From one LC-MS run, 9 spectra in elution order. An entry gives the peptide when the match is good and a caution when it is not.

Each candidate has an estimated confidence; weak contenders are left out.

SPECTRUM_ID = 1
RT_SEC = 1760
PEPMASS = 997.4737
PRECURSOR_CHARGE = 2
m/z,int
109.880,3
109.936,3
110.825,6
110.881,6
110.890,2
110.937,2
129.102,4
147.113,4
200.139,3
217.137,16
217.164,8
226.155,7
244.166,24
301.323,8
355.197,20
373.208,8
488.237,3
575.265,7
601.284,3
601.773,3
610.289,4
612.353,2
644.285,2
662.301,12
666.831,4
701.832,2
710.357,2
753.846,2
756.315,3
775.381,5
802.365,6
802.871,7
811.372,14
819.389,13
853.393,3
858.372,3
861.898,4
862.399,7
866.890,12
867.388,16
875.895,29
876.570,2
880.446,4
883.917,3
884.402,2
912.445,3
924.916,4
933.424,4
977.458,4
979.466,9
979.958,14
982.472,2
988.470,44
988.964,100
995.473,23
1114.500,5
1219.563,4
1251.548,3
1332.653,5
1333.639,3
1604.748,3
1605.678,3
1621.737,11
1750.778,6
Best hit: QVEVRMHDSHLSSDEPK
Confidence: firm
Modified residues: none
Calculated mass: 1992.9323 Da
Share of listed intensity explained: 78%
Bond coverage: 14 of 16
Labelled peaks:
precursor-NH3++ 988.964
precursor-H2O++ 988.470
b15++ 875.895
y2+ 244.166
b8+ 995.473
y3-H2O+ 355.197
b15-NH3++ 867.388
b14++ 811.372
y14++ 819.389
b15-H2O++ 866.890
y6+ 662.301
b14+ 1621.737
y3+ 373.208
b14-NH3++ 802.871
y5+ 575.265
y2-H2O+ 226.155
b15+ 1750.778
b14-H2O++ 802.365
y7+ 775.381
b11+ 1332.653
y10+ 1114.500
b8-H2O+ 977.458
y16-NH3++ 924.916
b11++ 666.831
y1-H2O+ 129.102
b7+ 880.446
b10++ 610.289
b10+ 1219.563
y1+ 147.113
y4+ 488.237
b10-NH3++ 601.773
y8+ 912.445
y15++ 883.917
y11+ 1251.548
a2+ 200.139
b10-H2O++ 601.284
b5+ 612.353
y6-H2O+ 644.285
b12-NH3++ 701.832

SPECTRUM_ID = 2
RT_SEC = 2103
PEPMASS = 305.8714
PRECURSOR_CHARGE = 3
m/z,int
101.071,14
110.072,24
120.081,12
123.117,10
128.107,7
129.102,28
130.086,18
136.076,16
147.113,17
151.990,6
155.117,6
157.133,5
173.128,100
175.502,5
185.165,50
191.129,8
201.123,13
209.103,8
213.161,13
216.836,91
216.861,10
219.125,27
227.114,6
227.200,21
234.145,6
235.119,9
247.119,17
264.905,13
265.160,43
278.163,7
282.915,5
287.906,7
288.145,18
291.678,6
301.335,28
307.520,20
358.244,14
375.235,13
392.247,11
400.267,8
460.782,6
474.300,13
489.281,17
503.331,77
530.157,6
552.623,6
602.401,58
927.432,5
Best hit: unidentified

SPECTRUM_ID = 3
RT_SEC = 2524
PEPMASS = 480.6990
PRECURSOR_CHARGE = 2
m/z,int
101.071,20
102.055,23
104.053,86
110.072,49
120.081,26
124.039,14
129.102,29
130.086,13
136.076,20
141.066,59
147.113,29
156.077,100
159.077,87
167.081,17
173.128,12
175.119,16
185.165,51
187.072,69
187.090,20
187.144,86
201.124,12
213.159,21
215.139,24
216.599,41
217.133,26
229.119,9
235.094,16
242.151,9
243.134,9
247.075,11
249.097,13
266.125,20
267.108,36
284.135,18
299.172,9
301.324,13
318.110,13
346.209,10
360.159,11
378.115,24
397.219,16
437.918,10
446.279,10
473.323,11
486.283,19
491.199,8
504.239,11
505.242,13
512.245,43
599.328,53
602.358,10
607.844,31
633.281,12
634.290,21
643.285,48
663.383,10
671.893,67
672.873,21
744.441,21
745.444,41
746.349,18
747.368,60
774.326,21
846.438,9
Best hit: not identified

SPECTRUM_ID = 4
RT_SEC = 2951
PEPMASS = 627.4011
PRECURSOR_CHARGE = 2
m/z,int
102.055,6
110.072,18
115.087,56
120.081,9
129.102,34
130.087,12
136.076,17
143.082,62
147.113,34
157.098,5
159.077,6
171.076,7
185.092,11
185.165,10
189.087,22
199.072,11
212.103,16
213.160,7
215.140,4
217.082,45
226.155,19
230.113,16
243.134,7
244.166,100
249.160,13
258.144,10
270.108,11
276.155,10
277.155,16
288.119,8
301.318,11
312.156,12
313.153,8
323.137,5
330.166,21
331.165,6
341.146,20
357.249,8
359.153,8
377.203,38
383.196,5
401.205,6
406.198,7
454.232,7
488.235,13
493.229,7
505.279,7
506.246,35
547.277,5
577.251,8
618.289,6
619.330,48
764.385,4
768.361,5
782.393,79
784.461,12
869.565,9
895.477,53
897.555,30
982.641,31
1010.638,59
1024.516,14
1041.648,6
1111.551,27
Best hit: [Acetyl]-SIKKLWVIPK
Confidence: speculative
Labelled peaks:
y2+ 244.166
b8+ 1010.638
y1+ 147.113
y1-H2O+ 129.102
a8+ 982.641
b7+ 897.555
y2-H2O+ 226.155
y1-NH3+ 130.087
a7+ 869.565
y3+ 357.249
b2+ 243.134
a1+ 102.055
a2+ 215.140

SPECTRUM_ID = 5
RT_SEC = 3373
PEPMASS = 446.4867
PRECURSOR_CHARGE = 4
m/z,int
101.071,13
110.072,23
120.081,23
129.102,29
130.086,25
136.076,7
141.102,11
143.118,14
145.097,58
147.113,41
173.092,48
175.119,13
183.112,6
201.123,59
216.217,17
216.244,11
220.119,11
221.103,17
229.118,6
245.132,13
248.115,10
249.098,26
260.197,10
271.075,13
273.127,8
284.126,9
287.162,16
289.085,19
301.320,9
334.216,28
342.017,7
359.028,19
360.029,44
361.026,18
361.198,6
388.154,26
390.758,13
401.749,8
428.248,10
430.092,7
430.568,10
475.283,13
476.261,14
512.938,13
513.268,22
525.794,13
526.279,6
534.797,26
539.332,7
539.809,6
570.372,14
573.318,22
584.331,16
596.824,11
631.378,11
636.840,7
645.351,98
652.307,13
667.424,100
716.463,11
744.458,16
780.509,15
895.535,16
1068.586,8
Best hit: DLQHPNEFIRGSTLR
Confidence: firm
Modified residues: none
Calculated mass: 1781.9173 Da
Share of listed intensity explained: 25%
Bond coverage: 8 of 14
Labelled peaks:
y11++ 645.351
a2+ 201.123
imm. H 110.072
imm. F 120.081
y12+++ 476.261
imm. Q 101.071
y1+ 175.119
y8++ 475.283
y10++ 596.824
y11+++ 430.568
y7++ 401.749
y11-NH3++ 636.840
y9++ 539.809
b2+ 229.118

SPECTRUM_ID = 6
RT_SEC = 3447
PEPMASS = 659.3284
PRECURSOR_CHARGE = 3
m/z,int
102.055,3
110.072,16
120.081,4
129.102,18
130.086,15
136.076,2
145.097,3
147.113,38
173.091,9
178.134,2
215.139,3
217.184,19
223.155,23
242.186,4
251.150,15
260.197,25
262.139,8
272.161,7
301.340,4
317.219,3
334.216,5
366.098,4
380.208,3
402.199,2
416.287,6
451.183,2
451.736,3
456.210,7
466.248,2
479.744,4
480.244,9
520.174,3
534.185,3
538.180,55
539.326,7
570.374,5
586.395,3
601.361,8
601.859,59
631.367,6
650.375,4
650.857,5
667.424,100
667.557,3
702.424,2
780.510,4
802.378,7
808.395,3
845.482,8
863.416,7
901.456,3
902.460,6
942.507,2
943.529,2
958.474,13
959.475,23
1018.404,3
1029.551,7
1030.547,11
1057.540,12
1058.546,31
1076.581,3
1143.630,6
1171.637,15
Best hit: HIFSDDSSELTIRNVDK
Confidence: good
Modified residues: none
Calculated mass: 1974.9647 Da
Share of listed intensity explained: 23%
Bond coverage: 6 of 16
Labelled peaks:
y1+ 147.113
a2+ 223.155
y1-H2O+ 129.102
imm. H 110.072
y1-NH3+ 130.086
b2+ 251.150
y2+ 262.139
y7+ 845.482
y15++ 863.416
imm. F 120.081
b9+ 1018.404
b3-H2O+ 380.208
b14++ 808.395
imm. E 102.055
Probably co-isolated: DMRQTVAVGVIK (2+, m/z 658.87): y2+ 260.197, y4+ 416.287, y6+ 586.395, b8+ 901.456, b9+ 958.474, b10+ 1057.540

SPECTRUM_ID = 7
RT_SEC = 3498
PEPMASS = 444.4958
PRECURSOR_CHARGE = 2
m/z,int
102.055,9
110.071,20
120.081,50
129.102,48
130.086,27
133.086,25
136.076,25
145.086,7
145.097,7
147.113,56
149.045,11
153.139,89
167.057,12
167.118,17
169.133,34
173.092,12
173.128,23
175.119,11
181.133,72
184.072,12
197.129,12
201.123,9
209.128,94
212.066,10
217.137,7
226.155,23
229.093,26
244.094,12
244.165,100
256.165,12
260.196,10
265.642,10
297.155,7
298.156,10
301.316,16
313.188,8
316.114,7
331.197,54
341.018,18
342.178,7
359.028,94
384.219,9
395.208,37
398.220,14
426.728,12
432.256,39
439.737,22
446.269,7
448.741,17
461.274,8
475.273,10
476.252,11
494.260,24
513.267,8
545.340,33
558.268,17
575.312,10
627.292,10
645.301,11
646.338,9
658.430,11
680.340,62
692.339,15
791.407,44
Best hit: unknown

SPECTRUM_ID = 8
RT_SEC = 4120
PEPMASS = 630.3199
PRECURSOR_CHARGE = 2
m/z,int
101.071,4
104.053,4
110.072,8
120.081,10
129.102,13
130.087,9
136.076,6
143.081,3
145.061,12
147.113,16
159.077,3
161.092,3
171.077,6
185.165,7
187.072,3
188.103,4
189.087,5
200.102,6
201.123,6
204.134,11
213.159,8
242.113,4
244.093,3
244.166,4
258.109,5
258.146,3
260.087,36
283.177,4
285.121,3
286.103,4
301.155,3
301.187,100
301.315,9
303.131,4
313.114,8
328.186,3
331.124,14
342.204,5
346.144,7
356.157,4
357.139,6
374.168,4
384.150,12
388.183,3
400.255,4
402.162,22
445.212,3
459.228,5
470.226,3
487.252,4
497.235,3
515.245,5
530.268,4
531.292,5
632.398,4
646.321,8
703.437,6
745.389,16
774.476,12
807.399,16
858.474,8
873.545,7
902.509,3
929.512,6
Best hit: not identified
A peptide near this m/z would explain some peaks: STAQVAASLLATK (2+, m/z 630.86): y1+ 147.113, b2+ 189.087, b4+ 388.183, b5+ 487.252, y6+ 632.398, y7+ 703.437, y8+ 774.476, y9+ 873.545

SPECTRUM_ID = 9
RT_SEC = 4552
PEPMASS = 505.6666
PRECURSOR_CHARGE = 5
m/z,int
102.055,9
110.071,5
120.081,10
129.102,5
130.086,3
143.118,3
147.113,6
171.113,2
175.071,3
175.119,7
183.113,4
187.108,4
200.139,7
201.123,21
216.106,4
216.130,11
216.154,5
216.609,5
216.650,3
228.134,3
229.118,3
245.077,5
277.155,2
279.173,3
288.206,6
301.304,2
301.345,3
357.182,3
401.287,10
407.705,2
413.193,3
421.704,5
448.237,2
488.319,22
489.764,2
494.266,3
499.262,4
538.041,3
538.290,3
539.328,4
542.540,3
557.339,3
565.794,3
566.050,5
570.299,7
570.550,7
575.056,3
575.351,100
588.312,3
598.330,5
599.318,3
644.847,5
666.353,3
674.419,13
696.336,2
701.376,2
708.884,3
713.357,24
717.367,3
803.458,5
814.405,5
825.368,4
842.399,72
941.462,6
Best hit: no peptide assigned
A peptide near this m/z would explain some peaks: NLRDVDEVSSLLR (3+, m/z 505.94): y1+ 175.119, b2+ 228.134, y3+ 401.287, y4+ 488.319, b4+ 499.262, y5+ 575.351, b5+ 598.330, y6+ 674.419, b6+ 713.357, y7+ 803.458, b7+ 842.399, b8+ 941.462

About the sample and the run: The sample originates from Mus musculus. Label-free total protein approach proteomics comparing young (1 month) and aged (22 month) mouse brains. Hippocampus, frontal cortex and cerebellum from five animals per age group were analysed to assess age-related changes in energy metabolism and neurotransmission proteins. Digestion protease: trypsin. Instrument: Q Exactive HF (fragmentation by HCD).